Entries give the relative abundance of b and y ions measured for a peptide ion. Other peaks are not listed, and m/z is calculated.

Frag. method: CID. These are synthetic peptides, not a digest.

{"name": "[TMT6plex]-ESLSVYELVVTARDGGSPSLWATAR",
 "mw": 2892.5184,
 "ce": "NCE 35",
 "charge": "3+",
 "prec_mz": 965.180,
 "ms2": [[302.664, 2, "y_5 2+"], [359.213, 10, "b_1"], [446.245, 3, "b_2"], [494.764, 2, "y_9 2+"], [523.275, 5, "y_10 2+"], [559.329, 10, "b_3"], [604.320, 3, "y_5"], [609.299, 2, "y_12 2+"], [646.361, 8, "b_4"], [687.350, 2, "y_13 2+"], [717.404, 7, "y_6"], [722.868, 8, "y_14 2+"], [745.429, 15, "b_5"], [773.392, 7, "y_15 2+"], [804.436, 7, "y_7"], [822.926, 8, "y_16 2+"], [838.975, 21, "b_13 2+"], [872.460, 7, "y_17 2+"], [896.488, 55, "b_14 2+"], [901.489, 22, "y_8"], [908.493, 14, "b_6"], [924.999, 16, "b_15 2+"], [929.003, 100, "y_18 2+"], [953.510, 34, "b_16 2+"], [988.521, 8, "y_9"], [993.524, 8, "y_19 2+"], [997.026, 8, "b_17 2+"], [1037.535, 15, "b_7"], [1045.542, 6, "y_10"], [1075.055, 21, "y_20 2+"], [1102.564, 26, "y_11"], [1124.590, 1, "y_21 2+"], [1145.610, 10, "b_20 2+"], [1150.619, 13, "b_8"], [1168.106, 15, "y_22 2+"], [1217.591, 14, "y_12"], [1224.648, 21, "y_23 2+"], [1238.650, 13, "b_21 2+"], [1249.688, 10, "b_9"], [1268.164, 29, "y_24 2+"], [1274.168, 15, "b_22 2+"], [1324.692, 16, "b_23 2+"], [1348.756, 5, "b_10"], [1360.211, 19, "b_24 2+"], [1444.729, 1, "y_14"], [1449.804, 5, "b_11"], [1644.845, 2, "y_16"]]}

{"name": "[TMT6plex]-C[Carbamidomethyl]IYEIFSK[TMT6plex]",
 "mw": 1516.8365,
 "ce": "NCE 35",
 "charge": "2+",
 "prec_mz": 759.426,
 "ms2": [[362.234, 19, "y_4 2+"], [376.276, 32, "y_1"], [390.201, 75, "b_1"], [463.308, 53, "y_2"], [503.285, 48, "b_2"], [564.829, 3, "y_7 2+"], [610.376, 85, "y_3"], [666.348, 31, "b_3"], [723.460, 81, "y_4"], [795.391, 100, "b_4"], [852.503, 38, "y_5"], [908.475, 55, "b_5"], [1015.566, 90, "y_6"], [1055.543, 46, "b_6"], [1128.650, 48, "y_7"], [1142.575, 18, "b_7"]]}

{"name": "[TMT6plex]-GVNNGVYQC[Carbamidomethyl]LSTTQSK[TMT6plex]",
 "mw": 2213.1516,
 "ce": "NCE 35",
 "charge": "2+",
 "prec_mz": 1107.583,
 "ms2": [[376.276, 14, "y_1"], [386.260, 14, "b_2"], [463.308, 30, "y_2"], [500.303, 21, "b_3"], [591.366, 21, "y_3"], [614.346, 36, "b_4"], [671.367, 41, "b_5"], [692.414, 30, "y_4"], [770.436, 66, "b_6"], [793.462, 29, "y_5"], [857.935, 1, "y_13 2+"], [880.494, 80, "y_6"], [933.499, 41, "b_7"], [993.578, 23, "y_7"], [1061.558, 48, "b_8"], [1153.608, 53, "y_8"], [1221.588, 22, "b_9"], [1281.667, 41, "y_9"], [1334.672, 41, "b_10"], [1421.704, 19, "b_11"], [1444.730, 100, "y_10"], [1522.752, 14, "b_12"], [1543.799, 14, "y_11"], [1600.820, 30, "y_12"], [1623.800, 13, "b_13"], [1714.863, 20, "y_13"], [1751.858, 17, "b_14"], [1828.906, 16, "y_14"], [1838.890, 13, "b_15"], [1927.974, 1, "y_15"]]}

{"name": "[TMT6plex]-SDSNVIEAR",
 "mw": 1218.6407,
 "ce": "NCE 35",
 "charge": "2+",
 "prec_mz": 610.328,
 "ms2": [[175.119, 7, "y_1"], [246.156, 44, "y_2"], [317.202, 9, "b_1"], [375.199, 5, "y_3"], [432.229, 79, "b_2"], [488.283, 10, "y_4"], [519.261, 6, "b_3"], [587.351, 15, "y_5"], [633.304, 27, "b_4"], [701.394, 7, "y_6"], [732.373, 65, "b_5"], [788.426, 100, "y_7"], [845.457, 48, "b_6"], [903.453, 14, "y_8"], [974.499, 88, "b_7"], [1045.536, 36, "b_8"]]}